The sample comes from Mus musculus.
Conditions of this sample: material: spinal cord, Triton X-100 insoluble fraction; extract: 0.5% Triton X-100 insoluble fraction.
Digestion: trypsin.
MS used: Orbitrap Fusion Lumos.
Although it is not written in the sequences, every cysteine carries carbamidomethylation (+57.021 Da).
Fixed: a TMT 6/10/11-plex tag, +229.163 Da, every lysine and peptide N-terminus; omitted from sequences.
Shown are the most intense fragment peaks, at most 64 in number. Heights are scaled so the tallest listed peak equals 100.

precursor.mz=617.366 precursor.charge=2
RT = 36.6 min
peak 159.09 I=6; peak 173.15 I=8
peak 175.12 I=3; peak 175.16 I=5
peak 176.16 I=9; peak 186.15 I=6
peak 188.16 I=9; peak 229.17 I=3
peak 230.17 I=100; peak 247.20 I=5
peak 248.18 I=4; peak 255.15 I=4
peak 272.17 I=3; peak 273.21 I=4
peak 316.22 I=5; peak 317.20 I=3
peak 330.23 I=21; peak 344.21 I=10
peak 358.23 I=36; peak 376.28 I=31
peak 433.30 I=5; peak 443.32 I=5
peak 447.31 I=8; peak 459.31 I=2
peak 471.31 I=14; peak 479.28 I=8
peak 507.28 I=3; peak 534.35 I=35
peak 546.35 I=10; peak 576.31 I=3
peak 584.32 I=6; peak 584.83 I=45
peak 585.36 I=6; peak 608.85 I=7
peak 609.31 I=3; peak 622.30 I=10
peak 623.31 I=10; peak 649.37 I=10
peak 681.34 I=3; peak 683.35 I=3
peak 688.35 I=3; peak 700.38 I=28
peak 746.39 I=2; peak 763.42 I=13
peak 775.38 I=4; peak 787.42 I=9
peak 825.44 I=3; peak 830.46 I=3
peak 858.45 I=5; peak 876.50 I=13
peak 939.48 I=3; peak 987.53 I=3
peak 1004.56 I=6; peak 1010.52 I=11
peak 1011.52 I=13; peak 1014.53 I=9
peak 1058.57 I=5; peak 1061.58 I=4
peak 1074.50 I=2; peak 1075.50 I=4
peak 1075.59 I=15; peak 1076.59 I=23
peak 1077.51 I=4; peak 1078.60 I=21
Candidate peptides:
1. QLNDSAK	0.99
Mods: only the fixed ones
Elemental formula: C47[13C]8H94N12[15N]2O17
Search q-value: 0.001
From protein: Guanine nucleotide-binding protein G(o) subunit alpha (Gnao1, P18872)
Order not shown by the fragments: none
Peaks accounted for: 376.28 y1, 447.31 y2, 534.35 y3, 649.37 y4, 763.42 y5, 876.50 y6, 358.23 b1, 471.31 b2, 585.36 b3, 700.38 b4, 787.42 b5, 858.45 b6, 746.39 y5-NH3, 683.35 b4-NH3, 330.23 a1, 443.32 a2, 830.46 a6, 608.85 precursor-NH3++, 230.17 tag ion